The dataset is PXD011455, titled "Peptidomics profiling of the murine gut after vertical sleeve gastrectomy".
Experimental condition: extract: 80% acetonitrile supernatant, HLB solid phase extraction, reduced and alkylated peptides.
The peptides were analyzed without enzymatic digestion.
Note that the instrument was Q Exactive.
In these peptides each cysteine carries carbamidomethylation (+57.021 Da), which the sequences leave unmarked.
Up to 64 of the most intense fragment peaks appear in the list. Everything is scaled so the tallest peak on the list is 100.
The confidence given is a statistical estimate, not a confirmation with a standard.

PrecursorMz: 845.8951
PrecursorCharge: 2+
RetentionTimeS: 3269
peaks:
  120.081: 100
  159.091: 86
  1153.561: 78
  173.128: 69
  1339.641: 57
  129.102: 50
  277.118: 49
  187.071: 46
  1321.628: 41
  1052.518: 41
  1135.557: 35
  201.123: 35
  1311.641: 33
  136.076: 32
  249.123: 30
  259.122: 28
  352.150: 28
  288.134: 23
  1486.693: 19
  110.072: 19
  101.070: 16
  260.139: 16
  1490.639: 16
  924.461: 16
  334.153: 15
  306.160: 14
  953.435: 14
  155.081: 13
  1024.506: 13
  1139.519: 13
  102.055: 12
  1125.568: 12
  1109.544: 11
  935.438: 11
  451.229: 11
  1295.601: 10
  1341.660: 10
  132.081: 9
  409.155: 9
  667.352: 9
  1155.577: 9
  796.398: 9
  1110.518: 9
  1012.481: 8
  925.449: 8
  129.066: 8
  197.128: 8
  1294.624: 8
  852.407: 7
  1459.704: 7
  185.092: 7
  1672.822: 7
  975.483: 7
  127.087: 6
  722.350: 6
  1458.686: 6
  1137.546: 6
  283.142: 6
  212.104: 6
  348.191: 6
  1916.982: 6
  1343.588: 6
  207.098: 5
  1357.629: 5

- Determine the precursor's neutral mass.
  The m/z less the proton mass (1.00728), all multiplied by 2, is 1689.776 Da.

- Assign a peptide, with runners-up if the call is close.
  TVFYREQQTWFEG (prob. 99%)

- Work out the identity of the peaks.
  m/z 101.070: Imm-Q
m/z 102.055: Imm-E
m/z 120.081: Imm-F
m/z 136.076: Imm-Y
m/z 159.091: Imm-W
m/z 173.128: a2+
m/z 187.071: y2-H2O+
m/z 201.123: b2+
m/z 249.123: internal FE-CO
m/z 260.139: internal TW-CO
m/z 277.118: internal FE
m/z 288.134: internal TW
m/z 306.160: internal WF-CO
m/z 334.153: internal WF
m/z 348.191: b3+
m/z 352.150: y3+
m/z 667.352: b5+
m/z 796.398: b6+
m/z 924.461: b7+
m/z 1052.518: b8+
m/z 1125.568: a9+
m/z 1135.557: b9-H2O+
m/z 1153.561: b9+
m/z 1311.641: a10+
m/z 1321.628: b10-H2O+
m/z 1339.641: b10+
m/z 1343.588: y10+